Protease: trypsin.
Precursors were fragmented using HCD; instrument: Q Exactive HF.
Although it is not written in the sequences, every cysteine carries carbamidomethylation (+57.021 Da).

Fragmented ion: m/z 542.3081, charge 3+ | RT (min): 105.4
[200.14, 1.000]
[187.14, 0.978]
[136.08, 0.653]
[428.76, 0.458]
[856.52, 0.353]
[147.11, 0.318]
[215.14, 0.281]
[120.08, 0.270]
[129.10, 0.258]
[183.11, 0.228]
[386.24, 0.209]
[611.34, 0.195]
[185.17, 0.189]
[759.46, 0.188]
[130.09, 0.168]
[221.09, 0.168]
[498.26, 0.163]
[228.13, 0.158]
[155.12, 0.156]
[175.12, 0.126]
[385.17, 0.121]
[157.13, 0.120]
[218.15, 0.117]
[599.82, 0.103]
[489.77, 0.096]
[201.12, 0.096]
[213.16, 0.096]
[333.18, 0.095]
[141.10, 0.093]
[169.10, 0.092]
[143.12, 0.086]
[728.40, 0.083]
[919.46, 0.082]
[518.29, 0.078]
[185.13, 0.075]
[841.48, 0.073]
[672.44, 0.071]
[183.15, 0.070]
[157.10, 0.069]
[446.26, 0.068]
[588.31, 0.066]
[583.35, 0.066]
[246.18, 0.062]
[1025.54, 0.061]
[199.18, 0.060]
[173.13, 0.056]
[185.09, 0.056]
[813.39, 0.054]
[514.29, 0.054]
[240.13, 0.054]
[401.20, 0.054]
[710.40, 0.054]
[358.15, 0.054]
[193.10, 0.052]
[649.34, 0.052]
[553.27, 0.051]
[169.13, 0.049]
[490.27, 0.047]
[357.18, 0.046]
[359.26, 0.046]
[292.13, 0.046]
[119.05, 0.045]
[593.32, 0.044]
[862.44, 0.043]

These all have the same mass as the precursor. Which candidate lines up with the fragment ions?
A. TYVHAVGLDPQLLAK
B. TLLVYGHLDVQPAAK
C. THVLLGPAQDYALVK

Choice B, TLLVYGHLDVQPAAK. Compare the matched b and y ions: 2 for A, 10 for B and 3 for C.

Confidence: 0.99
Interpreted peaks: 147.11: y1, 218.15: y2, 386.24: y4, 728.40: y7, 841.48: y8, 489.77: y9++, 518.29: y10++, 599.82: y11++, 649.34: y12++, 215.14: b2, 129.10: y1-H2O, 130.09: y1-NH3, 200.14: y2-H2O, 201.12: y2-NH3, 611.34: b11-H2O++, 187.14: a2, 240.13: int. PAA, 358.15: int. YGH, 136.08: imm Y